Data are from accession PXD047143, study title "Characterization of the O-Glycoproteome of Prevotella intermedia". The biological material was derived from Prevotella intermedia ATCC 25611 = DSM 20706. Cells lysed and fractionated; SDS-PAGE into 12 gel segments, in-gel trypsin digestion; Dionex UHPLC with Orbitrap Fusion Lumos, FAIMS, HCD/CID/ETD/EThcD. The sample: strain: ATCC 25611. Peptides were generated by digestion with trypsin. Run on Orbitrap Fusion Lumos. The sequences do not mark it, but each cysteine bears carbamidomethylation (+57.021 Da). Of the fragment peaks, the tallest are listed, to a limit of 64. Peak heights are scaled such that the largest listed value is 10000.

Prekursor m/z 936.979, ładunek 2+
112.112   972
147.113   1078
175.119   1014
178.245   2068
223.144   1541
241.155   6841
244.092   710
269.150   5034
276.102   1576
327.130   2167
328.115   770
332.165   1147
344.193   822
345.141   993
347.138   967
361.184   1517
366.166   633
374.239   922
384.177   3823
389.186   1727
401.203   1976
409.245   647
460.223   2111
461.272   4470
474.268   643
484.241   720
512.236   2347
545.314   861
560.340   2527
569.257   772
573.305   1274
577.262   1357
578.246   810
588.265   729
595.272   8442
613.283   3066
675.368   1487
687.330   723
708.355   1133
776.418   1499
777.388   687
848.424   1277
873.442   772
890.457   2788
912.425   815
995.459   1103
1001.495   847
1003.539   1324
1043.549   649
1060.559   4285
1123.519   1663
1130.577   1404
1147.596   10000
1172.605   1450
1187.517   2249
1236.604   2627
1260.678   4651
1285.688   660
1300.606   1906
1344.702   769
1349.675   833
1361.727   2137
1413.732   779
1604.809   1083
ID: [+26.0157]-ELDQTISGLNTDVSNLK
P(correct): 90%
Mods: an acetaldehyde adduct on the N-terminus; Cleavages seen: 14 of 16; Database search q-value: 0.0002; Precursor neutral mass: 1871.943 Da
Fragment annotation:
mz,ion
147.113,y1
241.155,a2
244.092,internal-DQ
269.150,b2
327.130,internal-DQT-H2O
345.141,internal-DQT
366.166,b3-H2O
374.239,y3
384.177,b3
461.272,y4
484.241,a4
512.236,b4
560.340,y5
595.272,b5-H2O
613.283,b5
675.368,y6
708.355,b6-H2O
776.418,y7
890.457,y8
1003.539,y9
1060.559,y10
1130.577,y11-NH3
1147.596,y11
1260.678,y12
1344.702,y13-NH3
1361.727,y13
1604.809,y15